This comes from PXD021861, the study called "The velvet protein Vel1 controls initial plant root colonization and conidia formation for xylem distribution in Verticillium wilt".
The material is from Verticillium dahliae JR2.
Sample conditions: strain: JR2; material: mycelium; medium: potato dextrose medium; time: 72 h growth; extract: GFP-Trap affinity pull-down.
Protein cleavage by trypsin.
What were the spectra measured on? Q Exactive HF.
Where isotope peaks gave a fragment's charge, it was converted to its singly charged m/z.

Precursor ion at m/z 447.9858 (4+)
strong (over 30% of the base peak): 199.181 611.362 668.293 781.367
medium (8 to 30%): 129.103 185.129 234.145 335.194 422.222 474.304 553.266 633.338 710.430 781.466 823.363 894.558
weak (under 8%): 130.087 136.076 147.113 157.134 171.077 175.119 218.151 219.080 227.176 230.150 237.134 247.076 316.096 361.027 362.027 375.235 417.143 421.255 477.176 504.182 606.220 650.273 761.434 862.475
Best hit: VKDADNNAVTKPDFVR
Estimated probability: 0.90
Modifications: none; Elemental formula: C77H125N23O26; Error: -1.4 ppm; Intensity explained: 8%; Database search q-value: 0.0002; Protein match: Cupin type-1 domain-containing protein (BJF96_g6168, A0A2J8DTG0); Position in protein: 440-455; Protein's organism: Verticillium dahliae; Neutral mass: 1787.914 Da
Annotation:
y1: 175.119
y3: 421.255
y5: 633.338
y6: 761.434
y7: 862.475